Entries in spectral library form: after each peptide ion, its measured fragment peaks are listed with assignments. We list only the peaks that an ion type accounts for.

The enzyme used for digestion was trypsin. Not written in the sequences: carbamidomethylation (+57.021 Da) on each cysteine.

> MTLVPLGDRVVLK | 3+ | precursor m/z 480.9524
312.224 2 VVL internal
314.205 8 TLV internal
328.175 2 b3-H2O
458.327 2 y4
490.294 3 y9-NH3++
539.290 2 PLGDR internal
548.338 6 y10++
614.423 2 y5
646.411 2 y12-H2O++
655.411 1 y12++
786.481 15 y7
882.553 2 y8-NH3
899.570 4 y8
900.574 5 y8 isotope
996.611 100 y9
Match confidence: 0.99